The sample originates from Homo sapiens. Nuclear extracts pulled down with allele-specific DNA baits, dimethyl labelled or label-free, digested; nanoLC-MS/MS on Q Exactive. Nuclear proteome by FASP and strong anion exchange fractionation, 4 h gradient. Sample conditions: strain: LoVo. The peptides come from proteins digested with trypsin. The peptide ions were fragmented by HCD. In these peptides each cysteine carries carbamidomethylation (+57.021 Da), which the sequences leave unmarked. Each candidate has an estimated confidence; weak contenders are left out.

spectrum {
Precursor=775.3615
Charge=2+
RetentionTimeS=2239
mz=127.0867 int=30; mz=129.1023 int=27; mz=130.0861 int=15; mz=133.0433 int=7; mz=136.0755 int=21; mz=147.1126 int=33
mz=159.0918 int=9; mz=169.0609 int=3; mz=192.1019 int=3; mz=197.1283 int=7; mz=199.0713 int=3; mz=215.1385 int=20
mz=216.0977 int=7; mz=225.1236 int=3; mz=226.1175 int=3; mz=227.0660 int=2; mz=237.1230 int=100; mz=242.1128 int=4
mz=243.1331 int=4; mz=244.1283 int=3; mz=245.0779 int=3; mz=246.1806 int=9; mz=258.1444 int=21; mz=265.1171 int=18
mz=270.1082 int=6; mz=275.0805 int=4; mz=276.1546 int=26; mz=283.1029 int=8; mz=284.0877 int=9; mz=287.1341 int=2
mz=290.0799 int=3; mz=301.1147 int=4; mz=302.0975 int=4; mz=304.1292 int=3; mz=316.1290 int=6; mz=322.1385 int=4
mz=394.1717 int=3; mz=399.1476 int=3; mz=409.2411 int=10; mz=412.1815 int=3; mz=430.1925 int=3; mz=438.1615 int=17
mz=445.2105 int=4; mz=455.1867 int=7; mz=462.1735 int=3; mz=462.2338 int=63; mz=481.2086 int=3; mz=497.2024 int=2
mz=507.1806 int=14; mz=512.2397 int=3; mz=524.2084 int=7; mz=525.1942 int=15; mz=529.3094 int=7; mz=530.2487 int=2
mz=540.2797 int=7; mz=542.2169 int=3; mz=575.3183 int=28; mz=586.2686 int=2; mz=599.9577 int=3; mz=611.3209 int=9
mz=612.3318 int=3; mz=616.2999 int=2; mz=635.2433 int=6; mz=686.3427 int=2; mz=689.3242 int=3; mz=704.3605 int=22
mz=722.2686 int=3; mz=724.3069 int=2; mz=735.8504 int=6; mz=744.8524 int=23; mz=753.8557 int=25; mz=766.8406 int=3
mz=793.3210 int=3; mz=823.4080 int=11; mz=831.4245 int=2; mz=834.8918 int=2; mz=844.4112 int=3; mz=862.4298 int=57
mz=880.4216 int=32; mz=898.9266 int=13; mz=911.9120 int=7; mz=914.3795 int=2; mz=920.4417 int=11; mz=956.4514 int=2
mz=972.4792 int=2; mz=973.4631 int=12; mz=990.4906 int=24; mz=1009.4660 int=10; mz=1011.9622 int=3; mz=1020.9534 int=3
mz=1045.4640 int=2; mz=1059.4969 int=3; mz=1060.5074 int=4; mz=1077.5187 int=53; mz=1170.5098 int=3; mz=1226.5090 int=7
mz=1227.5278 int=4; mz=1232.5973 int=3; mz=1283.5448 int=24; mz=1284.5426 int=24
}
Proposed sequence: EGDK[Carbamyl]SQSAEIWEK (very likely, 85%) or [Carbamyl]-EGDKSQSAEIWEK (long shot, 15%)
Mods: carbamylation on K4 | Formula: C65H100N18O26 | Monoisotopic mass: 1548.7056 Da | Explained intensity: 40% | Species: Homo sapiens | Observed mass: 1548.708 Da
Labelled peaks, taking the likeliest candidate: y1-H2O (129.1023), y1-NH3 (130.0861), y1 (147.1126), W immonium (159.0918), b2-H2O (169.0609), y2-H2O (258.1444), y2 (276.1546), b3-H2O (284.0877), internal QSA (287.1341), b3 (302.0975), y3-NH3 (445.2105), b4-H2O (455.1867), y3 (462.2338), b5-H2O (542.2169), y4 (575.3183), y10-NH3 2+ (616.2999), y5 (704.3605), prec-NH3 2+ (766.8406), y7-H2O (844.4112), y7 (862.4298), y8-H2O (972.4792), y8-NH3 (973.4631), y8 (990.4906), y9 (1077.5187)